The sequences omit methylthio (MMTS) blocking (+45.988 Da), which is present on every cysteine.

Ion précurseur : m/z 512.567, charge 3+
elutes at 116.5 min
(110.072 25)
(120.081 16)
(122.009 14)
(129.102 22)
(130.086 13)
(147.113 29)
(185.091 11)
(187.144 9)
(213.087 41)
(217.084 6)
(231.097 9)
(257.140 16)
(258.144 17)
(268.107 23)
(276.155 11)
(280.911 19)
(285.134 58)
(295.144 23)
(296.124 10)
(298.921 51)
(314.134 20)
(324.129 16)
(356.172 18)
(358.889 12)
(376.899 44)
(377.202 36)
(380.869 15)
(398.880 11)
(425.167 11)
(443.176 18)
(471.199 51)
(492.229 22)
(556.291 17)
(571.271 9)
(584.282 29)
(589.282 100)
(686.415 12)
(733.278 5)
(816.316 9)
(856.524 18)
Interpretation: FHADICTLPDTEK
Assignment confidence: 0.99
Formula: C66H102N16O22S2
Calculated monoisotopic mass: 1534.6796 Da
Cleavages seen: 10 of 12
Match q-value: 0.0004
Precursor neutral mass: 1534.679 Da
Cleavage: one end was not made by the enzyme
Fragment assignments:
(110.072 25) immonium H
(120.081 16) immonium F
(122.009 14) unassigned
(129.102 22) y1-18
(130.086 13) y1-17
(147.113 29) y1
(185.091 11) int PD-28
(187.144 9) unassigned
(213.087 41) int PD
(217.084 6) unassigned
(231.097 9) int TE
(257.140 16) a2
(258.144 17) y2-18
(268.107 23) unassigned
(276.155 11) y2
(280.911 19) unassigned
(285.134 58) b2
(295.144 23) y5^2
(296.124 10) int PDT-18
(298.921 51) unassigned
(314.134 20) int PDT
(324.129 16) int HAD
(356.172 18) b3
(358.889 12) unassigned
(376.899 44) unassigned
(377.202 36) y3
(380.869 15) unassigned
(398.880 11) unassigned
(425.167 11) unassigned
(443.176 18) int PDTE
(471.199 51) b4
(492.229 22) y4
(556.291 17) a5
(571.271 9) y5-18
(584.282 29) b5
(589.282 100) y5
(686.415 12) unassigned
(733.278 5) b6
(816.316 9) b7-18
(856.524 18) unassigned

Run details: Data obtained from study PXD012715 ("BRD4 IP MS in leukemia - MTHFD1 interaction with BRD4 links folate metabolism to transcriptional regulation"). Source organism: Homo sapiens. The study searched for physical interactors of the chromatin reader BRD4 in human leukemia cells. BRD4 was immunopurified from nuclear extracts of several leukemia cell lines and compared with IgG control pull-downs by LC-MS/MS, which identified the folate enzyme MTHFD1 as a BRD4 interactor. Experimental condition: material: nuclear extract of leukemia cells; treatment: anti-BRD4 pull-down; extract: BRD4 immunopurification, on-bead digest. Peptides were generated by digestion with trypsin. Fragmentation was carried out by HCD, with Q Exactive as the instrument.